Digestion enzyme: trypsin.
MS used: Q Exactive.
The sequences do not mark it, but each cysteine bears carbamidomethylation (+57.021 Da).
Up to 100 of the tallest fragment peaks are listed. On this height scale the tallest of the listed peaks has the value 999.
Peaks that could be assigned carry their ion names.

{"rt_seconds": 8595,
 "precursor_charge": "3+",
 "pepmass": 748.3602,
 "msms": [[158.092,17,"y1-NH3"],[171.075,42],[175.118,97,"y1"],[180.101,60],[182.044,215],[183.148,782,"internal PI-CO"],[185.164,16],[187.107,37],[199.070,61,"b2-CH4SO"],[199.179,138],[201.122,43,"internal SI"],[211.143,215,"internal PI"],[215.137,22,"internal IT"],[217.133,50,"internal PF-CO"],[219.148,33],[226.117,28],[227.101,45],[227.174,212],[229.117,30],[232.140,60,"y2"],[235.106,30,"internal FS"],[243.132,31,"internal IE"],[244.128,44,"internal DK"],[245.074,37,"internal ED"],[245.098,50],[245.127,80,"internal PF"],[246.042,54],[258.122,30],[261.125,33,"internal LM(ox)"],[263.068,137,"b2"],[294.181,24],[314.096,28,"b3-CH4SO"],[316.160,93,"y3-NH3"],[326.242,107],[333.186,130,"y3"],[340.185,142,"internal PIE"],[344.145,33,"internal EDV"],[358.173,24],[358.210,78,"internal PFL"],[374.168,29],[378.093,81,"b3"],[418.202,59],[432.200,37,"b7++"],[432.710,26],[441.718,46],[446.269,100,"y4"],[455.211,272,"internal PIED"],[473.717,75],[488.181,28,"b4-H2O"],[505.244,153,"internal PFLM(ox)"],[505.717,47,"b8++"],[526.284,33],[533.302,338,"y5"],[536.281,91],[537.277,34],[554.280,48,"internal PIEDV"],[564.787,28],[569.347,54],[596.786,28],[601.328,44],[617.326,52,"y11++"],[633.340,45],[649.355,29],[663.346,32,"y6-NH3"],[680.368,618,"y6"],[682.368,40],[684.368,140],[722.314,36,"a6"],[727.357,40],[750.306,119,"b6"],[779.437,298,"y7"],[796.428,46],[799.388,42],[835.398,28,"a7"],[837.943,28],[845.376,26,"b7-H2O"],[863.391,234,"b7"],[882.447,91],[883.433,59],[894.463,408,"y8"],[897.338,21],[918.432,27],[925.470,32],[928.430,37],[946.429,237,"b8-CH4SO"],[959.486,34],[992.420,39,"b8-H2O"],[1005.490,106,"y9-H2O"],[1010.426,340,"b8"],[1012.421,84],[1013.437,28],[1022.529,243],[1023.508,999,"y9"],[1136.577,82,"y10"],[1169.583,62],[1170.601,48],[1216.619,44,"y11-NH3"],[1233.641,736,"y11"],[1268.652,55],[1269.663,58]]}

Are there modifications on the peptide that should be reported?
Yes. Present: oxidation on M2 and oxidation on M8.

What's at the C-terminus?
Arginine, written R.

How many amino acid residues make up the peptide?
Peptide length = 19 residues.

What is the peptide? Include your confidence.
DM(ox)DKPFLM(ox)PIEDVFSITGR
Match confidence: 99%

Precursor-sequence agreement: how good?
Calc. m/z 748.3623, error -2.8 ppm.